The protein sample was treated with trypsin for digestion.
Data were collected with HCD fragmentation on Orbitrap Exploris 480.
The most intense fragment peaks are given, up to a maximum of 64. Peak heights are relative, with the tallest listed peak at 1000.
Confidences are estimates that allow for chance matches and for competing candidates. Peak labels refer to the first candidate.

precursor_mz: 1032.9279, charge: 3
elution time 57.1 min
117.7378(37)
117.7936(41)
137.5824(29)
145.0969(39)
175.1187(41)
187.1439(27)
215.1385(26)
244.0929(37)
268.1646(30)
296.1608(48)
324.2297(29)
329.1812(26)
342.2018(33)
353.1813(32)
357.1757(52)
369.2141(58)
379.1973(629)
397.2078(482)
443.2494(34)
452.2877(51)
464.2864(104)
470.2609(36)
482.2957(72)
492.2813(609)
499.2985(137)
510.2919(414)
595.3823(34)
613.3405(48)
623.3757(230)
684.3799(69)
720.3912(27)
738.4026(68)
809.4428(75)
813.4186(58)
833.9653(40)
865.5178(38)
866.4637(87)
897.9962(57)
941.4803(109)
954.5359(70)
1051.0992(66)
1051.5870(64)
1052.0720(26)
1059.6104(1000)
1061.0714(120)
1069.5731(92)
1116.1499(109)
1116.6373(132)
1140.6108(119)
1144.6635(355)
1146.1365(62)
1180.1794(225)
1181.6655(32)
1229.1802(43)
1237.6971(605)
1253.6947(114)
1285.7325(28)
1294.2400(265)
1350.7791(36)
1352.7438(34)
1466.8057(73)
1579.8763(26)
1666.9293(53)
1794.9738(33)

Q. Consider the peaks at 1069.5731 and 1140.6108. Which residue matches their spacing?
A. The gap equals 71.0377 and corresponds to alanine (A), which has a residue mass of 71.0371.

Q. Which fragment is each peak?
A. 1059.6104 y19++; 379.1973 b4-H2O; 492.2813 b5-H2O; 1237.6971 y23++; 397.2078 b4; 510.2919 b5; 1144.6635 y21++; 1294.2400 y24++; 623.3757 b6; 1180.1794 y22++; 499.2985 y4; 1140.6108 y10; 1253.6947 y11; 1116.1499 y20++; 941.4803 y8; 1069.5731 y9; 866.4637 b9; 809.4428 b8; 1466.8057 y13; 482.2957 a5; 954.5359 y17++; 684.3799 y6; 738.4026 b7; 1051.0992 y19-NH3++; 813.4186 y7; 369.2141 a4; 897.9962 y16++; 1666.9293 y15; 357.1757 internal-IDAG; 452.2877 internal-PLLQ; 613.3405 y5; 296.1608 b3; 1229.1802 y23-NH3++; 175.1187 y1; 833.9653 y15++; 244.0929 internal-DAG; 1350.7791 y25++; 443.2494 internal-TLID; 595.3823 a6; 342.2018 internal-LID; 1794.9738 y16; 268.1646 a3; 324.2297 internal-LPL; 1285.7325 b13-NH3; 187.1439 internal-TL-CO; 720.3912 b7-H2O; 329.1812 internal-LQS; 1579.8763 y14; 215.1385 internal-TL

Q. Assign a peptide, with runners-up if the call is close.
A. [-17.0265]-QLATLIDAGLPLLQSLNVLAKQEANPNLR
Match confidence: very likely

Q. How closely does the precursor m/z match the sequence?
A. From the calculated m/z, 1032.9187, an error of +8.9 ppm follows.

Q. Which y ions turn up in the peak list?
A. y1, y4, y5, y6, y7, y8, y9, y10, y11, y13, y14, y15, y16, y17, y19, y20, y21, y22, y23, y24 and y25.

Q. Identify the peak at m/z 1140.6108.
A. m/z: 1140.6108 | Ion: y10 | Description: the last 10 residues (AKQEANPNLR), charge 1+

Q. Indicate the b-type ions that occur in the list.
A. b3, b4, b5, b6, b7, b8 and b9.